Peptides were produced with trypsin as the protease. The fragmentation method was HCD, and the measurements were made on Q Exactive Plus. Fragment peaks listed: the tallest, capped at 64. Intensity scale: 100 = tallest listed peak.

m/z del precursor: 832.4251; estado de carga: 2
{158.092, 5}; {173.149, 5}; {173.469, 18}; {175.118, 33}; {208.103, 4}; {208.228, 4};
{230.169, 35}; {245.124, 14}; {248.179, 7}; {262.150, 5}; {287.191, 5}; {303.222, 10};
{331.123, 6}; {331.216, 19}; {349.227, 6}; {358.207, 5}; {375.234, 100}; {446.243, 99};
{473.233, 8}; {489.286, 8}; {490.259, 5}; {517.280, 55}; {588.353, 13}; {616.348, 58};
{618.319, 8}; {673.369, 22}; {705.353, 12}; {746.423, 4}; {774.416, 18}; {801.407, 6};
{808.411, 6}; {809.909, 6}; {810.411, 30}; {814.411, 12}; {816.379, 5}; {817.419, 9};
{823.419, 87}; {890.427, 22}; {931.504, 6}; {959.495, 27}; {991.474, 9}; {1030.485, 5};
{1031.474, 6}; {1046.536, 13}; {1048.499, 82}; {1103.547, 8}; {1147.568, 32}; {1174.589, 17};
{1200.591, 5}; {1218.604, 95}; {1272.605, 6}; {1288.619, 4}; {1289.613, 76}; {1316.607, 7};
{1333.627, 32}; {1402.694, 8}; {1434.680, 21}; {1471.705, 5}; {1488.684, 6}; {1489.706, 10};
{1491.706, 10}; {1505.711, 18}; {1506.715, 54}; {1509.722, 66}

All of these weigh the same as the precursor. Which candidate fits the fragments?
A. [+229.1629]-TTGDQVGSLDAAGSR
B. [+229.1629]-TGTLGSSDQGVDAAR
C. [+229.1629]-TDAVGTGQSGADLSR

C
The b and y ion matches total 7 for A, 6 for B and 24 for C.

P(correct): 99%
Assigned peaks:
mz,ion
158.09,y1-NH3
175.12,y1
230.17,cleaved tag
245.12,y2-NH3
262.15,y2
303.22,a1
331.12,internal SGAD
331.22,b1
358.21,y3-NH3
375.23,y3
446.24,b2
473.23,y4-NH3
489.29,a3
490.26,y4
517.28,b3
588.35,a4
616.35,b4
618.32,y6
673.37,b5
705.35,y7
746.42,a6
774.42,b6
816.38,y8-NH3
823.42,precursor-H2O^2
890.43,y9
931.50,a8
959.50,b8
991.47,y10
1030.49,y11-H2O
1031.47,y11-NH3
1046.54,b9
1048.50,y11
1103.55,b10
1147.57,y12
1174.59,b11
1200.59,y13-H2O
1218.60,y13
1289.61,b12
1316.61,y14-NH3
1333.63,y14
1402.69,b13
1471.71,b14-H2O